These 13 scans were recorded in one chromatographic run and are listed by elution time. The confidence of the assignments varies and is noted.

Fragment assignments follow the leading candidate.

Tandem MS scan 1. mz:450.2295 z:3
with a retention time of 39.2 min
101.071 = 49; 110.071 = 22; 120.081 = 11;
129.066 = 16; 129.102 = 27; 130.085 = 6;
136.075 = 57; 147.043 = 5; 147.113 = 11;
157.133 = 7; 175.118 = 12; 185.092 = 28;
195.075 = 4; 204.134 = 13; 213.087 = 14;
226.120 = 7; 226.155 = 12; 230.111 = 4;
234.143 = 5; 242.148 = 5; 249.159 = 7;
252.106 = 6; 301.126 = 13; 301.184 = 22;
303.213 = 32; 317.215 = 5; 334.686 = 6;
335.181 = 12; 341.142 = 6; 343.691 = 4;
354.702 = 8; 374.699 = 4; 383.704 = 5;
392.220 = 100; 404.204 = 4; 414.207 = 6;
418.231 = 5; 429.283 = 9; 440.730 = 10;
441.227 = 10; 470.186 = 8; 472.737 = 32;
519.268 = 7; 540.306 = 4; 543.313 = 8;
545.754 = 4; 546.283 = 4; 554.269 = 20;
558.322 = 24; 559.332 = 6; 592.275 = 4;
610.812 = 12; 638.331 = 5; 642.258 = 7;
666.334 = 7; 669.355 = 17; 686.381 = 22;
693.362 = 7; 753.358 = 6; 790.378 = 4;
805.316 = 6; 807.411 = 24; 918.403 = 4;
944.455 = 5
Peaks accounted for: y(1)+ +R (175.118) | y(2)+ +K (303.213) | y(5)+ +FQD (693.362) | y(6)+ +N (807.411) | y(6)++ (404.204) | y(7)+ +H (944.455) | y(7)++ (472.737) | y(8)++ +Y (554.269) | y(9)++ +L (610.812) | b(2)+ +GA (129.066) | b(3)+ +L (242.148) | y(6)-NH3+ (790.378) | y(8)-NH3++ (545.754) | a(2)+ (101.071) | imm. H (110.071) | imm. F (120.081) | imm. Y (136.075)
Possible identities:
1) GALYHNFQDKR, probability 0.99

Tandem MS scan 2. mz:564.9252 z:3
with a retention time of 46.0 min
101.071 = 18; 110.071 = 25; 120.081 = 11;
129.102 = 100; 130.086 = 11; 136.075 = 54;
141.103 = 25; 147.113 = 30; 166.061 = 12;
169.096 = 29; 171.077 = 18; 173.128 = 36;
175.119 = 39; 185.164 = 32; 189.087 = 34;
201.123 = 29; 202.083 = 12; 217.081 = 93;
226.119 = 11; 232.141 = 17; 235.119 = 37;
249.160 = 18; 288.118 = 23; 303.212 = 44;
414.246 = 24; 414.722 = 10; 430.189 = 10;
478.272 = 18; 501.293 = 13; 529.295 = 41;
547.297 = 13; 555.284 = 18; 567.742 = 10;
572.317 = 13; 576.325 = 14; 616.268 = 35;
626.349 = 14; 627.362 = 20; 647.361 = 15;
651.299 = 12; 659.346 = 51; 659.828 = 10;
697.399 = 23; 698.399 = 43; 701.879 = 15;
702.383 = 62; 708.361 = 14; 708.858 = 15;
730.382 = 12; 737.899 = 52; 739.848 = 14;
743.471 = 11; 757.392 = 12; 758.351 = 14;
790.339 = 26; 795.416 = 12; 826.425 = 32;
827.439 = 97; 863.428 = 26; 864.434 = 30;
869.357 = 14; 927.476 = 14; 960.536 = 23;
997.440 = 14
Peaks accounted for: y(1)+ +R (175.119) | y(8)+ (869.357) | y(10)++ +HQ (567.742) | y(11)++ +P (616.268) | y(14)++ +SNF (790.339) | b(2)+ +LS (201.123) | a(2)+ (173.128) | imm. Q (101.071) | imm. H (110.071) | imm. F (120.081)
Possible identities:
1) LSNFPHQMSGGM[Oxidation]SQR, probability 0.75
2) LSNFPHQM[Oxidation]SGGMSQR, probability 0.15
The doubt is over which residue is modified.
Another precursor seems to contribute: TDAPRPPQPASSAPAAR (3+, m/z 563.96): b(2)+ (217.081) | b(3)+ (288.118) | y(4)+ (414.246) | y(6)+ (572.317) | y(7)+ (659.346) | y(8)+ (730.382) | y(9)+ (827.439)

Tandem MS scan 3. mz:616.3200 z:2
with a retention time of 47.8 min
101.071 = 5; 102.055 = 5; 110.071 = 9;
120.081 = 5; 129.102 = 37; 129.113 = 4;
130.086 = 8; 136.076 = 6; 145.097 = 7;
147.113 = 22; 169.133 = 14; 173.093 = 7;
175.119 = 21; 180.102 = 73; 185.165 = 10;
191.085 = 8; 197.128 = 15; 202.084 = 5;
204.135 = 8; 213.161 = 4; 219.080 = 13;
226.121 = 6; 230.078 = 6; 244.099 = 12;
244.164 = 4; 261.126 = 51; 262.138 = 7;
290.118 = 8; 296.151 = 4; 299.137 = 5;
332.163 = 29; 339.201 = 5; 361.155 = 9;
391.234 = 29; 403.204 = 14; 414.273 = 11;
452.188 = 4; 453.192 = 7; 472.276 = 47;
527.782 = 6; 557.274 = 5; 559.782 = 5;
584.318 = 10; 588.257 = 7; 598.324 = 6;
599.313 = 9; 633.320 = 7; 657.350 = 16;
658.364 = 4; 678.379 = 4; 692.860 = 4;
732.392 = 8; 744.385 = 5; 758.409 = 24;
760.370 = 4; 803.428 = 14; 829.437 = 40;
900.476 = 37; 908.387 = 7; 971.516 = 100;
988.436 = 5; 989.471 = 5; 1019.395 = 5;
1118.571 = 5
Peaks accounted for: y(1)+ +K (147.113) | y(2)+ +D (262.138) | y(4)+ +PL (472.276) | y(6)+ +GQ (657.350) | y(7)+ +T (758.409) | y(8)+ +A (829.437) | y(9)+ +A (900.476) | y(10)+ +A (971.516) | y(11)+ +M[Oxidation] (1118.571) | y(11)++ (559.782) | b(2)+ +IM[Oxidation] (261.126) | b(3)+ +A (332.163) | b(4)+ +A (403.204) | b(8)+ (760.370) | y(1)-H2O+ (129.102) | y(1)-NH3+ (130.086) | y(11)-CH4SO++ (527.782) | b(2)-CH4SO+ (197.128) | b(4)-CH4SO+ (339.201) | b(6)-H2O+ (557.274) | parent-CH4SO++ (584.318) | internal AT-CO (145.097) | internal AT (173.093) | internal M[Oxidation]A-CO (191.085) | internal M[Oxidation]A (219.080) | internal M[Oxidation]AA (290.118) | internal M[Oxidation]AAA (361.155) | imm. Q (101.071)
Possible identities:
1) IM[Oxidation]AAATGQPLDK, probability 0.99

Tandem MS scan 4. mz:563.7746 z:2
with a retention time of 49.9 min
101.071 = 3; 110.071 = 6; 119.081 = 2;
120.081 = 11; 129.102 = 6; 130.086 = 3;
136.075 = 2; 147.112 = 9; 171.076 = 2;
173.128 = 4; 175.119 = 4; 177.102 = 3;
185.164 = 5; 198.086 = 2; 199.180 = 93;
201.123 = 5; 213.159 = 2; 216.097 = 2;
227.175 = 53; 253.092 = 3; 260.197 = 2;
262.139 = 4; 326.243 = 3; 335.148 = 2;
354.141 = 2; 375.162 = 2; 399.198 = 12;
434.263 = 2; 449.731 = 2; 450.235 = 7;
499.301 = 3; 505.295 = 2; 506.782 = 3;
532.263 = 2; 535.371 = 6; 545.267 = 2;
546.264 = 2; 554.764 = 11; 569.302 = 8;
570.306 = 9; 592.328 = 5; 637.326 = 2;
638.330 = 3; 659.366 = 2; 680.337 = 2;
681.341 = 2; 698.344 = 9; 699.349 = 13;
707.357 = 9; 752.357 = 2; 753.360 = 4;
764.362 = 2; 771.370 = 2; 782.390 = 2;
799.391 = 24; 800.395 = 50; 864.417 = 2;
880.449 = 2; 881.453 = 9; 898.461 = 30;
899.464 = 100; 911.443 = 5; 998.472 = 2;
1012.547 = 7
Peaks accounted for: y(1)+ +K (147.112) | y(2)+ +L (260.197) | y(4)+ +SS (434.263) | y(5)+ +A (505.295) | y(6)+ +S (592.328) | y(7)+ +D (707.357) | y(9)+ +GF (911.443) | y(10)+ +S (998.472) | b(2)+ +QS (216.097) | y(1)-H2O+ (129.102) | y(1)-NH3+ (130.086) | b(2)-H2O+ (198.086) | a(1)+ (101.071) | parent-H2O++ (554.764) | imm. F (120.081)
Possible identities:
1) QSGFDSASSLK, probability 0.90
Another precursor seems to contribute: LIVTEGIHDK (2+, m/z 562.82): b(2)+ (227.175) | y(2)+ (262.139) | b(3)+ (326.243) | y(3)+ (399.198) | y(5)+ (569.302) | y(6)+ (698.344) | y(7)+ (799.391) | y(8)+ (898.461)

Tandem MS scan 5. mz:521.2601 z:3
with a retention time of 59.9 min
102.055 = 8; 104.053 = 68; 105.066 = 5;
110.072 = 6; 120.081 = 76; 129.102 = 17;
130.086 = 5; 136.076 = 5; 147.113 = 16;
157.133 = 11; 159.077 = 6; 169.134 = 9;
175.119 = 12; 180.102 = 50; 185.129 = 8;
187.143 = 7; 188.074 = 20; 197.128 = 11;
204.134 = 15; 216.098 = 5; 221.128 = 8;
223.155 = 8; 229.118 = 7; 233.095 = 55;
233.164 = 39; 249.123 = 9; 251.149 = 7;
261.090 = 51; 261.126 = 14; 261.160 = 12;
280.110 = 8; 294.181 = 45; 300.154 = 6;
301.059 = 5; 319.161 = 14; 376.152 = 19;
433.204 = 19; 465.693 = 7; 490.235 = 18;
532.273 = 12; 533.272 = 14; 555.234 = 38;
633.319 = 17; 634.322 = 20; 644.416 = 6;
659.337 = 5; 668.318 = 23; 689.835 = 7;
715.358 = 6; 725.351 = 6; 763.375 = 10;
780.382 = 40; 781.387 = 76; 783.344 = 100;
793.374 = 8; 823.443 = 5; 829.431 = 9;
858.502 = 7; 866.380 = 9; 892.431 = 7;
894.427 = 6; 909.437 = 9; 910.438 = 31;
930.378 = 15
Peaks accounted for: y(1)+ +K (147.113) | y(6)+ (715.358) | b(2)+ +FL (261.160) | b(5)+ +SQG (533.272) | y(1)-H2O+ (129.102) | y(1)-NH3+ (130.086) | a(2)+ (233.164) | parent++ (781.387) | imm. M (104.053) | imm. H (110.072) | imm. F (120.081)
Possible identities:
1) FLSQGGAWNHVAM[Oxidation]K, probability 0.90
Another precursor seems to contribute: LM[Oxidation]DIGC[Carbamidomethyl]YR (2+, m/z 522.23): y(1)+ (175.119) | b(2)+ (261.126) | b(3)+ (376.152) | y(4)+ (555.234) | y(5)+ (668.318) | y(6)+ (783.344) | y(7)+ (930.378)

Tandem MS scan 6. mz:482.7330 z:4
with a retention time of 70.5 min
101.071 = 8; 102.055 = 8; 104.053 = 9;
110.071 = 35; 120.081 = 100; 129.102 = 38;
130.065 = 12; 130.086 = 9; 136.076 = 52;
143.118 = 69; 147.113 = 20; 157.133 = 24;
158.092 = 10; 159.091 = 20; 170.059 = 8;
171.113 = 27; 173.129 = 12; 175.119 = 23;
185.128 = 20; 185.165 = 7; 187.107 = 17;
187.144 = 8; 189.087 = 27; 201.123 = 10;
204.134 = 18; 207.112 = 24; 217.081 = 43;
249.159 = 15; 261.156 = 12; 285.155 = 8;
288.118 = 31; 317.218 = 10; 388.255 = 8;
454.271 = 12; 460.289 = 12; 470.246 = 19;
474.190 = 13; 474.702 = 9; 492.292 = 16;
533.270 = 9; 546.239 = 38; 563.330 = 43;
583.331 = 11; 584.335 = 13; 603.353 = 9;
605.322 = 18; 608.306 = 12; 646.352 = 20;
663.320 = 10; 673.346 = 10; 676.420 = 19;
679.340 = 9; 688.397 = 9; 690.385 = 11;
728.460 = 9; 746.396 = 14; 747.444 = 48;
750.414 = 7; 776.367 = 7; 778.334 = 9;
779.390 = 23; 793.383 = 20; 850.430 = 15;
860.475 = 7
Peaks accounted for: y(1)+ +K (147.113) | y(2)+ +G (204.134) | y(3)+ +L (317.218) | y(4)+ +A (388.255) | y(6)+ +NT (603.353) | y(7)+ +S (690.385) | b(6)+ (673.346) | b(10)++ (546.239) | y(1)-H2O+ (129.102) | y(1)-NH3+ (130.086) | y(2)-NH3+ (187.107) | imm. H (110.071) | imm. F (120.081)
Possible identities:
1) HDLAHVDTSDFSNTALGK, probability 0.90

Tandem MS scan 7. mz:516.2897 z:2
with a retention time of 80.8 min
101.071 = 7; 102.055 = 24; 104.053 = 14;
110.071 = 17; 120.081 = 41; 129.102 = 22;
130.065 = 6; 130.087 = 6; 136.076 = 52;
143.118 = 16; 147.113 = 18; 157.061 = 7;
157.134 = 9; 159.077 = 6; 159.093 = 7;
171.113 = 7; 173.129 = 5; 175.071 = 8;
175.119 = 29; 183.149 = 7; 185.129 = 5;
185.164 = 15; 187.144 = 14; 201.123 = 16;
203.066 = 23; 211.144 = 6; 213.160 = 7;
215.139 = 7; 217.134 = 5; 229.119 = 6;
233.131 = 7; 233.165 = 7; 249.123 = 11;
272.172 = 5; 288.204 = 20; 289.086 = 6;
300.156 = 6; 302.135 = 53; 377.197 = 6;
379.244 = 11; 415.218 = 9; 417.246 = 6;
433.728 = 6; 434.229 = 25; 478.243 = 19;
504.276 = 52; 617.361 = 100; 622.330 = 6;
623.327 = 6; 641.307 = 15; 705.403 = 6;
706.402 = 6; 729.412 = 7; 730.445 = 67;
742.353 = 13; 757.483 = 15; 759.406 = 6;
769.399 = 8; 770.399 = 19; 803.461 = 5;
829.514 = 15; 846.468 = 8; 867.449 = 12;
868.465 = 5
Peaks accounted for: y(1)+ +R (175.119) | y(3)+ +LE (417.246) | y(4)+ +S (504.276) | y(5)+ +L (617.361) | y(6)+ +I (730.445) | y(7)+ +V (829.514) | b(2)+ +SD (203.066) | b(3)+ +V (302.135) | b(4)+ +I (415.218) | a(2)+ (175.071) | imm. E (102.055)
Possible identities:
1) SDVILSLER, probability 0.99

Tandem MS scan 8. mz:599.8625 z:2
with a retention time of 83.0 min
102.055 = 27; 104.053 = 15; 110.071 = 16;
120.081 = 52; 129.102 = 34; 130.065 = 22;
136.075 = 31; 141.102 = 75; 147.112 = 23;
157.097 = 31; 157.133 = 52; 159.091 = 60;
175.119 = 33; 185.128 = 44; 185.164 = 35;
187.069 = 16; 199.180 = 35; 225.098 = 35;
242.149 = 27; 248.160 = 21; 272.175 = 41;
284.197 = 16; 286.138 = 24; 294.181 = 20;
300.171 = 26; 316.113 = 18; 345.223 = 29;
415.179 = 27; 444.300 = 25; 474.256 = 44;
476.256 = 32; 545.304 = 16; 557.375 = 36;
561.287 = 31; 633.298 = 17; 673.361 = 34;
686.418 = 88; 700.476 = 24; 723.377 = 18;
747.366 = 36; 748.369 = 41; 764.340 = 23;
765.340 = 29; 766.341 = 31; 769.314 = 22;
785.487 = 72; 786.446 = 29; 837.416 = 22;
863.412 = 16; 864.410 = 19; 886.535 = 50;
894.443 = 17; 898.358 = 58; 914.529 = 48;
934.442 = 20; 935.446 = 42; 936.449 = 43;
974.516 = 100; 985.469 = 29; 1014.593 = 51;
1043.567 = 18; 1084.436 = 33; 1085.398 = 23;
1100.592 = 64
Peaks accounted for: y(1)+ +R (175.119) | y(6)+ (700.476) | y(8)+ +GE (886.535) | y(10)+ +GA (1014.593) | b(2)+ +LA (185.128) | b(3)+ +G (242.149) | a(2)+ (157.133) | imm. E (102.055)
Possible identities:
1) LAGAGEVVLITR, probability 0.90
Another precursor seems to contribute: YSRPEMVAIWSPETK (3+, m/z 598.63): y(1)+ (147.112) | y(2)+ (248.160) | y(4)+ (474.256) | y(5)+ (561.287) | b(5)+ (633.298) | y(6)+ (747.366) | b(6)+ (764.340) | b(7)+ (863.412) | b(8)+ (934.442)

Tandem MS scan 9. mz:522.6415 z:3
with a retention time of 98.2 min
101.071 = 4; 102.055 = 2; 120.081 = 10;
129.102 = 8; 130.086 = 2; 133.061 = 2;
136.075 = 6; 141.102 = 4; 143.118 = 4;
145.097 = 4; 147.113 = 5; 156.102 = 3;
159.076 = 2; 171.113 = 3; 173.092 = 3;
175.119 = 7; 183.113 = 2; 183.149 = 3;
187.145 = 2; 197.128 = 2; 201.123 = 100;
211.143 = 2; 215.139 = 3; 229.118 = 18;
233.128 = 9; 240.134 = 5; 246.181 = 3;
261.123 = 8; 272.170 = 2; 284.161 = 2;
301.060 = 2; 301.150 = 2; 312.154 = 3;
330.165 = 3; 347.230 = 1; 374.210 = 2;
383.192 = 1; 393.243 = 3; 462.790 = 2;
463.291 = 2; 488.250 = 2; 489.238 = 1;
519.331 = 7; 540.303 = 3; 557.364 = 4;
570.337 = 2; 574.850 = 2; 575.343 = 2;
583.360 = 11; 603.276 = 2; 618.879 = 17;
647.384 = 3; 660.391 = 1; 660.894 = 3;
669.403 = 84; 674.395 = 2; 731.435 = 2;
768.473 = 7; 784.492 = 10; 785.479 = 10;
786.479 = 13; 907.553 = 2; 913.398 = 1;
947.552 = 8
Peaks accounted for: y(1)+ +R (175.119) | y(7)+ (768.473) | y(8)++ +R (462.790) | y(9)++ +I (519.331) | y(10)++ +Q (583.360) | y(11)++ +A (618.879) | y(12)++ +T (669.403) | b(2)+ +DI (229.118) | b(3)+ +T (330.165) | y(8)-NH3+ (907.553) | y(10)-NH3++ (574.850) | y(12)-H2O++ (660.391) | y(12)-NH3++ (660.894) | b(3)-H2O+ (312.154) | b(4)-H2O+ (383.192) | a(2)+ (201.123) | internal GL-CO (143.118) | internal TA-CO (145.097) | internal GL (171.113) | internal TA (173.092) | internal IT-CO (187.145) | internal PV (197.128) | internal IT (215.139) | internal TAQ (301.150) | imm. Q (101.071) | y(8)++ isotope (463.291)
Possible identities:
1) DITAQIRPVLNGLR, probability 0.99

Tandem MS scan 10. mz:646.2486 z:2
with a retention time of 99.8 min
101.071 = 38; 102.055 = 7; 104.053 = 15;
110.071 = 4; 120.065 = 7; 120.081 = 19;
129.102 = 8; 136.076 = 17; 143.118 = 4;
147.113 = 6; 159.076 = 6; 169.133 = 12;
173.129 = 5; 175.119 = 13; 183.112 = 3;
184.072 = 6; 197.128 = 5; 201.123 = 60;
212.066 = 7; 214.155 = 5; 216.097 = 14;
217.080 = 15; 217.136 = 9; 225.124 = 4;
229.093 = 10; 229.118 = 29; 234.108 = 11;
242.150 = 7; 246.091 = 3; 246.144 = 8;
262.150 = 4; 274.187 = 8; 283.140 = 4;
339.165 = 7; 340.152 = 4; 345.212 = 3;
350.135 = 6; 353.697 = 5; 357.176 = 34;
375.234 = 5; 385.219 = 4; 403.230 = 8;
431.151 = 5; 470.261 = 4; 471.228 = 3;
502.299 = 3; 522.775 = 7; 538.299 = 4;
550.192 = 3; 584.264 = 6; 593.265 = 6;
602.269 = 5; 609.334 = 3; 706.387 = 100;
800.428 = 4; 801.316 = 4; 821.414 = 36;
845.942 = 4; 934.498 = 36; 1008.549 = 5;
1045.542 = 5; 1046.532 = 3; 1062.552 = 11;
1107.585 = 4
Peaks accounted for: y(1)+ +T (120.065) | y(2)+ +N (234.108) | b(2)+ +NN (229.093) | b(4)+ +SD (431.151) | y(1)-H2O+ (102.055) | y(2)-H2O+ (216.097) | y(2)-NH3+ (217.080) | y(5)-NH3+ (550.192) | b(2)-NH3+ (212.066) | imm. M (104.053) | imm. F (120.081)
Possible identities:
1) NNSDFFDSMNT, probability 0.90
Another precursor seems to contribute: DLQLDPAYLSR (2+, m/z 645.84): y(1)+ (175.119) | b(2)+ (229.118) | y(2)+ (262.150) | b(3)+ (357.176) | y(3)+ (375.234) | b(4)+ (470.261) | y(4)+ (538.299) | y(5)+ (609.334) | y(6)+ (706.387) | y(7)+ (821.414) | y(8)+ (934.498) | y(9)+ (1062.552)

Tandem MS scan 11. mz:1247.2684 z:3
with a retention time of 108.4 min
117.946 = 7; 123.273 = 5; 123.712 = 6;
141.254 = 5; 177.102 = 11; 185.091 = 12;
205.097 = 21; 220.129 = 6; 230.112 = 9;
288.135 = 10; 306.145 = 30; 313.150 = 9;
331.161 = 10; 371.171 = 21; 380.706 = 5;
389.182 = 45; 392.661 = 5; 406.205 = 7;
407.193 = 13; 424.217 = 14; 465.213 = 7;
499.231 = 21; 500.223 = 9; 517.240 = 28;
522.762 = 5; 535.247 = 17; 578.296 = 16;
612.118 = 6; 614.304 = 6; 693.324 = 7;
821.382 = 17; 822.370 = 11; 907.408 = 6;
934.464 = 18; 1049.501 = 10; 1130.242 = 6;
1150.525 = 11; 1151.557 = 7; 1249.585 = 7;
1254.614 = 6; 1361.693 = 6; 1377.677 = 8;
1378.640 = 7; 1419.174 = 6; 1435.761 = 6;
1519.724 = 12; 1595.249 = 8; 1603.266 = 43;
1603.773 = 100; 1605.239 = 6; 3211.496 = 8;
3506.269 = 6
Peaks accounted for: y(4)+ (465.213) | y(5)+ +I (578.296) | y(6)+ +D (693.324) | y(8)+ +GA (821.382) | y(9)+ +I (934.464) | y(10)+ +D (1049.501) | y(13)+ +QVT (1377.677) | y(31)++ (1603.266) | b(2)+ +GF (205.097) | b(3)+ +T (306.145) | b(4)+ +T (407.193) | b(5)+ +Q (535.247) | b(3)-H2O+ (288.135) | b(4)-H2O+ (389.182) | b(5)-H2O+ (517.240) | a(2)+ (177.102) | internal TQ (230.112) | internal TTQ-H2O (313.150) | internal TTQ (331.161) | y(31)++ isotope (1603.773)
Possible identities:
1) GFTTQPASNDTLGSLRPYGVGQDQVTDIGADIC[Carbamidomethyl]SAK, probability 0.90

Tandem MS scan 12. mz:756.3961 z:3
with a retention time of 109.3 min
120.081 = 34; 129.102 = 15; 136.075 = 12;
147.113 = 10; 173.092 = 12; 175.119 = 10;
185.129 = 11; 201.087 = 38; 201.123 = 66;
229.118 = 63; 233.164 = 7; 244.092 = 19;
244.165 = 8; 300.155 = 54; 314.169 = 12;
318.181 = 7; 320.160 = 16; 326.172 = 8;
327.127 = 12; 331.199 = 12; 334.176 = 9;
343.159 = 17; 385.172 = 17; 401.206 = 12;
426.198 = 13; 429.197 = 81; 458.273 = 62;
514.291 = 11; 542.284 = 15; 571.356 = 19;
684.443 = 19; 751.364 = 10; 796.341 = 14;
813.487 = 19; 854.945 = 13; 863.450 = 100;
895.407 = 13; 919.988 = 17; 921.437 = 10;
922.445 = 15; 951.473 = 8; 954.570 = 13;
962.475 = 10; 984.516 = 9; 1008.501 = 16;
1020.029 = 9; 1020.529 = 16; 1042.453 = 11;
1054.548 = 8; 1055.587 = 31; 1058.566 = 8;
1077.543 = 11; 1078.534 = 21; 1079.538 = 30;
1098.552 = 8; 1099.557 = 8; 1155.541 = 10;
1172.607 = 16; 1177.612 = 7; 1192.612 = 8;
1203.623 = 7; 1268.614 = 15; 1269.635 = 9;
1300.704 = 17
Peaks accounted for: y(1)+ +R (175.119) | y(4)+ +PVS (458.273) | y(5)+ +I (571.356) | y(6)+ +I (684.443) | y(7)+ +E (813.487) | y(9)+ +NM (1058.566) | y(10)+ +N (1172.607) | y(11)+ +K (1300.704) | y(15)++ (863.450) | y(16)++ +I (919.988) | y(17)++ +E (984.516) | y(18)++ +A (1020.029) | b(2)+ +DL (229.118) | b(3)+ +A (300.155) | b(4)+ +E (429.197) | b(5)+ +I (542.284) | y(15)-NH3++ (854.945) | b(10)-H2O+ (1077.543) | b(10)-NH3+ (1078.534) | a(2)+ (201.123) | internal AE-CO (173.092) | internal LA (185.129) | internal AE (201.087) | internal LAE (314.169) | internal IPD (326.172) | internal PDN (327.127) | internal PDNV (426.198) | y(18)++ isotope (1020.529)
Possible identities:
1) DLAEIPDNVKNNMEIIPVSR, probability 0.99

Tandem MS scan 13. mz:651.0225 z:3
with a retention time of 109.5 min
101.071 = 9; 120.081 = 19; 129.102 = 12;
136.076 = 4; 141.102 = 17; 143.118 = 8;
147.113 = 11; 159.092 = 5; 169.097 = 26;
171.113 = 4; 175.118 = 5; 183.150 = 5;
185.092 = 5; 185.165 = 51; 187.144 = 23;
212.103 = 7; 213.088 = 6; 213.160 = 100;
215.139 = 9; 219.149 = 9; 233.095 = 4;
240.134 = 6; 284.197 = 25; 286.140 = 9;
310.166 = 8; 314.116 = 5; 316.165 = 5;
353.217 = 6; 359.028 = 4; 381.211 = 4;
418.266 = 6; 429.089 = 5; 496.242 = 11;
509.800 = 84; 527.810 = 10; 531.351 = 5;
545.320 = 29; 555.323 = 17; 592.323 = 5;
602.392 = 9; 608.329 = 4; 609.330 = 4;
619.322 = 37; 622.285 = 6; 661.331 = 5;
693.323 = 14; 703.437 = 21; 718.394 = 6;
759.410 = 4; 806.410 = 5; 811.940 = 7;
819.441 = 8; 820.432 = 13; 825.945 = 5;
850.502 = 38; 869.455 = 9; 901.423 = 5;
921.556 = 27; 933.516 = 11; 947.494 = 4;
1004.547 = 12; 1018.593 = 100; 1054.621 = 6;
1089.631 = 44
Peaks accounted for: y(1)+ +R (175.118) | y(5)+ (619.322) | y(5)++ (310.166) | y(6)+ +V (718.394) | y(7)+ +T (819.441) | y(8)+ +Q (947.494) | b(5)+ (592.323) | b(7)+ +ID (820.432) | b(8)+ +L (933.516) | b(9)+ +A (1004.547) | y(5)-CH4SO+ (555.323) | b(11)-H2O++ (608.329) | imm. Q (101.071)
Possible identities:
1) NNIHIIDLAQTVPM[Oxidation]LSR, probability 0.90
Another precursor seems to contribute: VLAPAFTAITGIK (2+, m/z 651.39): y(1)+ (147.113) | b(2)+ (213.160) | b(3)+ (284.197) | y(4)+ (418.266) | y(5)+ (531.351) | y(6)+ (602.392) | y(7)+ (703.437) | y(8)+ (850.502) | y(10)+ (1018.593) | y(11)+ (1089.631)

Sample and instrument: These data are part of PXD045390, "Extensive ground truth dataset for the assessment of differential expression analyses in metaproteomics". Proteins were cut into peptides with trypsin. Spectra from Orbitrap Exploris 480, fragmentation method HCD.